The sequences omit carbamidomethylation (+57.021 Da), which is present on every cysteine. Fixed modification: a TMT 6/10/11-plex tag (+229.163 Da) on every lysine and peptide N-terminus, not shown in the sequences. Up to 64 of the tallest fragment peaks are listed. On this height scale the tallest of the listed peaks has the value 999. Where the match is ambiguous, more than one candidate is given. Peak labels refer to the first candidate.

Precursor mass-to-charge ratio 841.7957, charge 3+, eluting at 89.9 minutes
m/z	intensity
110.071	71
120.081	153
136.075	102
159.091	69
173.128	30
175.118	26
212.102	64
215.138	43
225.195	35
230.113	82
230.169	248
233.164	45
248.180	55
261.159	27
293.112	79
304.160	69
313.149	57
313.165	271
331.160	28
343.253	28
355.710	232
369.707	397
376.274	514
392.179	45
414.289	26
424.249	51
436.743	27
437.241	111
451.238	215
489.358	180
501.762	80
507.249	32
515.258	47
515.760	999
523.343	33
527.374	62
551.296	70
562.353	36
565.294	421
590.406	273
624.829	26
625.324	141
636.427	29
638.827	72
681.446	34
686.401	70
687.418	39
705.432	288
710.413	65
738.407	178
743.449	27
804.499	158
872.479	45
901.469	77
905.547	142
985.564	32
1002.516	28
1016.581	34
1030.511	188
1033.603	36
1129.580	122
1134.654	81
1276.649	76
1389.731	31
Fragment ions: 376.27 [y1 +K]; 489.36 [y2 +L]; 590.41 [y3 +T]; 705.43 [y4 +D]; 804.50 [y5 +V]; 905.55 [y6 +T]; 1033.60 [y7 +Q]; 1134.65 [y8 +T]; 424.25 [b2 +GH]; 625.32 [b4 +SN]; 313.17 [b4(2+)]; 738.41 [b5 +I]; 369.71 [b5(2+)]; 901.47 [b6 +Y]; 451.24 [b6(2+)]; 1030.51 [b7 +E]; 515.76 [b7(2+)]; 1129.58 [b8 +V]; 565.29 [b8(2+)]; 1276.65 [b9 +F]; 638.83 [b9(2+)]; 1389.73 [b10 +L]; 687.42 [y4-H2O]; 1016.58 [y7-NH3]; 304.16 [b4-H2O(2+)]; 507.25 [b7-NH3(2+)]; 710.41 [a5]; 1002.52 [a7]; 212.10 [internal-TQ-H2O]; 215.14 [internal-LT]; 230.11 [internal-TQ]; 233.16 [internal-FL-CO]; 261.16 [internal-FL]; 293.11 [internal-YE]; 313.15 [internal-TQT-H2O]; 331.16 [internal-TQT]; 392.18 [internal-YEV]; 110.07 [immonium H]; 120.08 [immonium F]; 136.08 [immonium Y]; 230.17 [tag ion]
Assignment: GHSNIYEVFLTQTVDTLK
Estimated confidence: 0.99
Mods: only the fixed ones
Monoisotopic mass: 2522.3786 Da
Mass error: -5.3 ppm
Bonds covered: 15 of 17
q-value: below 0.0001
Protein: Ubiquitin-like protein ISG15 (Isg15, Q64339)
Position in protein: 89-106
Species: Mus musculus
Residues whose order the peaks leave open: G1-H2, S3-N4

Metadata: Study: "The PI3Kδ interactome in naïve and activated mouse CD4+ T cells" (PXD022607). The sample analysed here came from Mus musculus. Sample details: material: CD4+ T cell blasts; extract: streptavidin affinity purification; mixed: p110δ-AviTag vs control pull-down, unstimulated vs TCR-stimulated. Proteins were digested with trypsin. Acquisition details: instrument Q Exactive Plus, fragmentation HCD.